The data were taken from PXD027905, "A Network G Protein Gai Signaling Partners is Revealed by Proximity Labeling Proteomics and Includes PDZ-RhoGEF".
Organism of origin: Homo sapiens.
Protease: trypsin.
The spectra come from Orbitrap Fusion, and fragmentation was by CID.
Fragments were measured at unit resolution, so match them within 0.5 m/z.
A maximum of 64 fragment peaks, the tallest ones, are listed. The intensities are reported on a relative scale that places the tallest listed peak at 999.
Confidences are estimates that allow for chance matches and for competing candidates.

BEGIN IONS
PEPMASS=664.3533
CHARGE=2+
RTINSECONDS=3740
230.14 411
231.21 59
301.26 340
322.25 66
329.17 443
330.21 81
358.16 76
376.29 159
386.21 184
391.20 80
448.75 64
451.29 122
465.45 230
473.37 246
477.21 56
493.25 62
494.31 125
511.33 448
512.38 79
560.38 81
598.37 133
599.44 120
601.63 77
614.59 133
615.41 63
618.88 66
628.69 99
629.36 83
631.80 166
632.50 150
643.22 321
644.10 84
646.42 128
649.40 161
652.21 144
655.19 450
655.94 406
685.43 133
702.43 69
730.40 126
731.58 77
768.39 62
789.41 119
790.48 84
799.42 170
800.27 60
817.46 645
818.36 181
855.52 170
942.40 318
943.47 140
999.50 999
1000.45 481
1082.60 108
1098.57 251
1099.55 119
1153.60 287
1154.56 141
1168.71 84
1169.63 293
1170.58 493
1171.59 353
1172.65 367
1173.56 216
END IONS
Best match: [TMT6plex]-VGPC[Carbamidomethyl]SSPPAAR 99%
Formula: C53[13C]4H95N16[15N]O17S
Calculated monoisotopic mass: 1326.6917 Da
Backbone bonds with an ion: 7 of 10
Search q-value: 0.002
Protein match: Disks large homolog 5 (DLG5, Q8TDM6)
Protein positions: 1204-1214
Observed mass: 1326.692 Da
Order not fixed by the main ion series: P3-C4, P7-A9
Peak annotations: 301.26 is a1, 329.17 is b1, 358.16 is a2, 386.21 is b2, 493.25 is y5-H2O, 494.31 is y5-NH3, 511.33 is y5, 512.38 is y5 iso1, 598.37 is y6, 643.22 is b4, 644.10 is b4 iso1, 655.19 is parent-H2O²⁺, 685.43 is y7, 702.43 is a5, 730.40 is b5, 731.58 is b5 iso1, 789.41 is a6, 799.42 is b6-H2O, 800.27 is b6-H2O iso1, 817.46 is b6, 818.36 is b6 iso1, 942.40 is y9, 943.47 is y9 iso1, 999.50 is y10, 1000.45 is y10 iso1, 1082.60 is b9, 1153.60 is b10, 1154.56 is b10 iso1